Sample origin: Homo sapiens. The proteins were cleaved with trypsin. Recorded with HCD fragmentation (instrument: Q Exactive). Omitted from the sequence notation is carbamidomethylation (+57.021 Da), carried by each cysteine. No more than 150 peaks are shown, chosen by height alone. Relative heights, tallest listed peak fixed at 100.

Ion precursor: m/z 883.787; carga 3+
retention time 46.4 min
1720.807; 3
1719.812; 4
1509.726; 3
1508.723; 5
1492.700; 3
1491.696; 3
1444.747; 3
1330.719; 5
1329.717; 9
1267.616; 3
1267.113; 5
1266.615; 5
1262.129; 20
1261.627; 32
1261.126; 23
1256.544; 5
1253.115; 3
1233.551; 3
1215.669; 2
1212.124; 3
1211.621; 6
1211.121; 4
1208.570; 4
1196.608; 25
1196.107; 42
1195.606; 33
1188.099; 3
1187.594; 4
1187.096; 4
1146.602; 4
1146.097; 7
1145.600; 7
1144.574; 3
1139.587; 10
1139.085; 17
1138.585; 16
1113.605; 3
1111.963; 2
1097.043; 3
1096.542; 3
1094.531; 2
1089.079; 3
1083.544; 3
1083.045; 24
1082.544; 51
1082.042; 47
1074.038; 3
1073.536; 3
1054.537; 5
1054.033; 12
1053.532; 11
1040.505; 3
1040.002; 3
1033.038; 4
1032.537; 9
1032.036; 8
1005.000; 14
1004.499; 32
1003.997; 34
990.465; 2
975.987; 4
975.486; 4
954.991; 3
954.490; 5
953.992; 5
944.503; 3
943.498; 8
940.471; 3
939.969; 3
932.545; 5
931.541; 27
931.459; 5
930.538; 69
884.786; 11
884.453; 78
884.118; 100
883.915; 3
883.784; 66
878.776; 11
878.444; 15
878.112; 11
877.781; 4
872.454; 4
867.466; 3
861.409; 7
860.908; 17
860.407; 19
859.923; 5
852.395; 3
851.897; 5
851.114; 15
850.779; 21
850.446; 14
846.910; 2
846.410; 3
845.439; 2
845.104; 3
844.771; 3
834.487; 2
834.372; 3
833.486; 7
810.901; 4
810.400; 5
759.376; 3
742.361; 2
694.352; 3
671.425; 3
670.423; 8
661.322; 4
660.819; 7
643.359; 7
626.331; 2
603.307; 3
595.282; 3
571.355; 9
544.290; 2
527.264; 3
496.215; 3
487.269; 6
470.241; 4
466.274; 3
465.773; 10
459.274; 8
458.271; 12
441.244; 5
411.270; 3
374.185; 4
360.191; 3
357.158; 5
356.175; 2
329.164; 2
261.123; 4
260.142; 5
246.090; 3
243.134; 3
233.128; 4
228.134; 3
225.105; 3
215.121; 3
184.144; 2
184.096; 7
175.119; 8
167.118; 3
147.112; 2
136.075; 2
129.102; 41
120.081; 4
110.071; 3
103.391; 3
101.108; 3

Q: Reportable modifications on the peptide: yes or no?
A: Modified: yes (succinylation on K15).

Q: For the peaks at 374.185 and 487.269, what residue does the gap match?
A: Observed difference: 113.084. Matching residue: leucine or isoleucine (L/I). Residue mass: 113.084.

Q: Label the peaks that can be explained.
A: 175.12: y1; 458.27: y4; 571.36: y5; 670.42: y6; 833.49: y7; 930.54: y8; 465.77: y8²⁺; 1215.67: y10; 1329.72: y11; 1444.75: y12; 939.97: y15²⁺; 975.49: y16²⁺; 1004.00: y17²⁺; 1053.53: y18²⁺; 1082.04: y19²⁺; 1138.59: y20²⁺; 1195.61: y21²⁺; 1261.13: y22²⁺; 260.14: b2; 374.19: b3; 487.27: b4; 544.29: b5; 643.36: b6; 603.31: b11²⁺; 660.82: b12²⁺; 1491.70: b14; 1719.81: b15; 860.41: b15²⁺; 990.47: b17²⁺; 1040.00: b18²⁺; 1096.54: b19²⁺; 441.24: y4-NH3; 931.46: y15-NH3²⁺; 1187.10: y21-NH3²⁺; 356.18: b3-H2O; 357.16: b3-NH3; 470.24: b4-NH3; 527.26: b5-NH3; 626.33: b6-NH3; 851.90: b15-NH3²⁺; 101.11: a1; 459.27: a4; 877.78: prec-H2O³⁺; 878.11: prec-NH3³⁺; 883.78: prec³⁺; 228.13: internal NL; 233.13: internal PY-CO; 246.09: internal MN; 261.12: internal PY; 360.19: internal PYV; 136.08: imm Y; 466.27: y8²⁺ isotope; 661.32: b12²⁺ isotope; 671.43: y6 isotope; 834.49: y7 isotope; 852.40: b15-NH3²⁺ isotope; 860.91: b15²⁺ isotope; 861.41: b15²⁺ 2nd isotope; 878.44: prec-NH3³⁺ isotope; 878.78: prec-NH3³⁺ 2nd isotope; 884.12: prec³⁺ isotope; 884.45: prec³⁺ 2nd isotope; 884.79: prec³⁺ 3rd isotope; 931.54: y8 isotope; 932.55: y8 2nd isotope; 940.47: y15²⁺ isotope; 975.99: y16²⁺ isotope; 1004.50: y17²⁺ isotope; 1005.00: y17²⁺ 2nd isotope; 1040.51: b18²⁺ isotope; 1054.03: y18²⁺ isotope; 1054.54: y18²⁺ 2nd isotope; 1082.54: y19²⁺ isotope; 1083.05: y19²⁺ 2nd isotope; 1083.54: y19²⁺ 3rd isotope; 1097.04: b19²⁺ isotope; 1139.09: y20²⁺ isotope; 1139.59: y20²⁺ 2nd isotope; 1187.59: y21-NH3²⁺ isotope; 1188.10: y21-NH3²⁺ 2nd isotope; 1196.11: y21²⁺ isotope; 1196.61: y21²⁺ 2nd isotope; 1261.63: y22²⁺ isotope; 1262.13: y22²⁺ 2nd isotope; 1330.72: y11 isotope; 1492.70: b14 isotope; 1720.81: b15 isotope

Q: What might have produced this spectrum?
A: {"KMNLGVGAYRDDNGK[+100.0160]PYVLPSVR": "probable, 90%"}